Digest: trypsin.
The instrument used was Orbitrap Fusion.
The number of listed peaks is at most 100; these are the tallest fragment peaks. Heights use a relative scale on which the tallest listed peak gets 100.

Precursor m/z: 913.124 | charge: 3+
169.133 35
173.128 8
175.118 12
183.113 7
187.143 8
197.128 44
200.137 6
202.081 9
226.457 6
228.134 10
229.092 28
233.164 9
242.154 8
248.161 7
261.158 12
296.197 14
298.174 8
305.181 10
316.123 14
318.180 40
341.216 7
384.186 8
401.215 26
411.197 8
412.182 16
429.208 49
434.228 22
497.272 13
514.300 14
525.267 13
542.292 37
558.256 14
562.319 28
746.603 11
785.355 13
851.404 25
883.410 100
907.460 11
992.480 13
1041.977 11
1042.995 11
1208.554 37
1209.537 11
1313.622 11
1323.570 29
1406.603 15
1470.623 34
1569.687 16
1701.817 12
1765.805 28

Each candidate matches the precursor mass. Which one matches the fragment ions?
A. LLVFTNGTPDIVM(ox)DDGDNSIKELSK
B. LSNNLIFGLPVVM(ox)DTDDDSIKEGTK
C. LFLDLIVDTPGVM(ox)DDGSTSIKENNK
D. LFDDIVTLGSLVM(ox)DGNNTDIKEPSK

Answer: B
Matched b and y ions by option: 0 for A, 14 for B, 1 for C and 1 for D.

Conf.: 0.99
Peak labels: 248.16: y2; 305.18: y3; 434.23: y4; 562.32: y5; 992.48: y9; 1208.55: y11; 1323.57: y12; 1470.62: y13; 1569.69: y14; 785.36: y14(2+); 1765.81: y16; 883.41: y16(2+); 429.21: b4; 542.29: b5; 1701.82: y16-CH4SO; 851.40: y16-CH4SO(2+); 183.11: b2-H2O; 411.20: b4-H2O; 412.18: b4-NH3; 525.27: b5-NH3; 173.13: a2; 401.22: a4; 514.30: a5; 907.46: parent-NH3(3+); 169.13: PV-CO internal; 197.13: PV internal; 200.14: NL-CO internal; 202.08: SN internal; 228.13: NL internal; 229.09: NN internal; 233.16: IF-CO internal; 261.16: IF internal; 296.20: PVV internal; 316.12: SNN internal; 318.18: IFG internal; 341.22: NLI internal; 558.26: PVVM(ox)D internal